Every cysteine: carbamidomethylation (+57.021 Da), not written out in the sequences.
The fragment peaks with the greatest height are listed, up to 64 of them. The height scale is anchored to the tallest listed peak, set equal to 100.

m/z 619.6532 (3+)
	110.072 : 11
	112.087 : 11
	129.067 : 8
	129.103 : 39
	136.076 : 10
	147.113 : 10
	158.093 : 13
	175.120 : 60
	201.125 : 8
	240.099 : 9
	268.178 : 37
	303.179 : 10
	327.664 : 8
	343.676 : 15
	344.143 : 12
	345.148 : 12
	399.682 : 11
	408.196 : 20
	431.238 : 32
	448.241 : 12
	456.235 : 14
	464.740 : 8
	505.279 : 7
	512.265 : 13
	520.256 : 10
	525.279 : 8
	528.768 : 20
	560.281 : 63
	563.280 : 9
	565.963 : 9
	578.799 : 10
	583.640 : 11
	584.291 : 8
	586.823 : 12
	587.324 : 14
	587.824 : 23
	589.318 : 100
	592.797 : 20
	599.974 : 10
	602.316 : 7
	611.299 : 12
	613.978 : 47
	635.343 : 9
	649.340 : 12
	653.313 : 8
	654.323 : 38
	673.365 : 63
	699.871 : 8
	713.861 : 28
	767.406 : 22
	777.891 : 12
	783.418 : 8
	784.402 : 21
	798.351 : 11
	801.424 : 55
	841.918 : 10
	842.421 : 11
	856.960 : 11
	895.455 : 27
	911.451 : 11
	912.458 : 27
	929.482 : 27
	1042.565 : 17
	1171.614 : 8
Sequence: none found
Precursor neutral mass: 1855.938 Da

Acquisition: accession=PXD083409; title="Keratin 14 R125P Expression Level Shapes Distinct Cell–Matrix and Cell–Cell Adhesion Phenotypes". The sample comes from Homo sapiens. Sample conditions: material: integrin adhesion complexes from keratinocytes; time: 72 h culture; extract: DTBP-crosslinked integrin adhesion complex isolation, in-gel trypsin digestion. Enzymatic digestion was performed using trypsin. Note that the instrument was Q Exactive HF.